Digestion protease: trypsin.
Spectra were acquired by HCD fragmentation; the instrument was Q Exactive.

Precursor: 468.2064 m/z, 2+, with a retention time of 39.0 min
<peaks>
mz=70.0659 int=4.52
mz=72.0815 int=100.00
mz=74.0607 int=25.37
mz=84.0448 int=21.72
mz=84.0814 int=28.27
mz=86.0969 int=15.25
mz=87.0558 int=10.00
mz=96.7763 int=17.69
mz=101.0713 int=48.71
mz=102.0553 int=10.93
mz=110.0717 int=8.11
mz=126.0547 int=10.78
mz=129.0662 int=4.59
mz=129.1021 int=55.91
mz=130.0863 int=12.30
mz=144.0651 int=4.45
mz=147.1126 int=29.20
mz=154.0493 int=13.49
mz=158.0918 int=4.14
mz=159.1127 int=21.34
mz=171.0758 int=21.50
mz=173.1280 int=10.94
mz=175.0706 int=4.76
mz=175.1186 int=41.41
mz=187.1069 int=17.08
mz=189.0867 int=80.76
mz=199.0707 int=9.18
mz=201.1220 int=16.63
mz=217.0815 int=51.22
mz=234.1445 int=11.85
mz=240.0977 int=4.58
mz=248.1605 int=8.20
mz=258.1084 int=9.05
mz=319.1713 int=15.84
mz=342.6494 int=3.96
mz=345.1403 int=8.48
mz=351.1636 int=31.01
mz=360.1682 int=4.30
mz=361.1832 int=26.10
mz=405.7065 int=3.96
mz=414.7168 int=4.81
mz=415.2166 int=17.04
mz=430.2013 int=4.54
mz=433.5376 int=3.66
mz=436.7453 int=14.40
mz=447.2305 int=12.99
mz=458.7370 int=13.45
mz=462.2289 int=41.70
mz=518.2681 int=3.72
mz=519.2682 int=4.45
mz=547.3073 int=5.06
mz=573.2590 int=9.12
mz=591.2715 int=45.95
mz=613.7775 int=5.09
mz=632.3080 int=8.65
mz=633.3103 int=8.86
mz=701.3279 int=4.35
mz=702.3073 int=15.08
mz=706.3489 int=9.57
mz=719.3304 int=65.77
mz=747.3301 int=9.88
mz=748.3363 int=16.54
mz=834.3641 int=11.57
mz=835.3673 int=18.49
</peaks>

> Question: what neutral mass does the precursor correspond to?
934.398 Da; that is (m/z − 1.00728) times 2.

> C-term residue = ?
Arginine, written R.

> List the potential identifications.
SEQETGER - 99%

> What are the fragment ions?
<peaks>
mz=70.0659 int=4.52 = ?
mz=72.0815 int=100.00 = ?
mz=74.0607 int=25.37 = imm T
mz=84.0448 int=21.72 = imm E-H2O
mz=84.0814 int=28.27 = ?
mz=86.0969 int=15.25 = ?
mz=87.0558 int=10.00 = ?
mz=96.7763 int=17.69 = ?
mz=101.0713 int=48.71 = imm Q
mz=102.0553 int=10.93 = imm E
mz=110.0717 int=8.11 = ?
mz=126.0547 int=10.78 = ?
mz=129.0662 int=4.59 = ?
mz=129.1021 int=55.91 = ?
mz=130.0863 int=12.30 = ?
mz=144.0651 int=4.45 = ?
mz=147.1126 int=29.20 = ?
mz=154.0493 int=13.49 = ?
mz=158.0918 int=4.14 = y1-NH3
mz=159.1127 int=21.34 = ?
mz=171.0758 int=21.50 = ?
mz=173.1280 int=10.94 = ?
mz=175.0706 int=4.76 = ?
mz=175.1186 int=41.41 = y1
mz=187.1069 int=17.08 = ?
mz=189.0867 int=80.76 = a2
mz=199.0707 int=9.18 = b2-H2O
mz=201.1220 int=16.63 = ?
mz=217.0815 int=51.22 = b2
mz=234.1445 int=11.85 = ?
mz=240.0977 int=4.58 = ?
mz=248.1605 int=8.20 = ?
mz=258.1084 int=9.05 = ?
mz=319.1713 int=15.84 = ?
mz=342.6494 int=3.96 = ?
mz=345.1403 int=8.48 = b3
mz=351.1636 int=31.01 = y6-H2O^2+
mz=360.1682 int=4.30 = y6^2+
mz=361.1832 int=26.10 = y3
mz=405.7065 int=3.96 = ?
mz=414.7168 int=4.81 = ?
mz=415.2166 int=17.04 = ?
mz=430.2013 int=4.54 = ?
mz=433.5376 int=3.66 = ?
mz=436.7453 int=14.40 = ?
mz=447.2305 int=12.99 = ?
mz=458.7370 int=13.45 = ?
mz=462.2289 int=41.70 = y4
mz=518.2681 int=3.72 = ?
mz=519.2682 int=4.45 = ?
mz=547.3073 int=5.06 = ?
mz=573.2590 int=9.12 = y5-H2O
mz=591.2715 int=45.95 = y5
mz=613.7775 int=5.09 = ?
mz=632.3080 int=8.65 = ?
mz=633.3103 int=8.86 = ?
mz=701.3279 int=4.35 = ?
mz=702.3073 int=15.08 = y6-NH3
mz=706.3489 int=9.57 = ?
mz=719.3304 int=65.77 = y6
mz=747.3301 int=9.88 = ?
mz=748.3363 int=16.54 = ?
mz=834.3641 int=11.57 = ?
mz=835.3673 int=18.49 = ?
</peaks>

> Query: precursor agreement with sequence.
Expected m/z 468.2069; deviation -1.0 ppm.

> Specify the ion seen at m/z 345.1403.
That peak, m/z 345.1403, is b3: the first 3 residues (SEQ), charge 1+.

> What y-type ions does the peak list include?
y1, y3, y4, y5 and y6.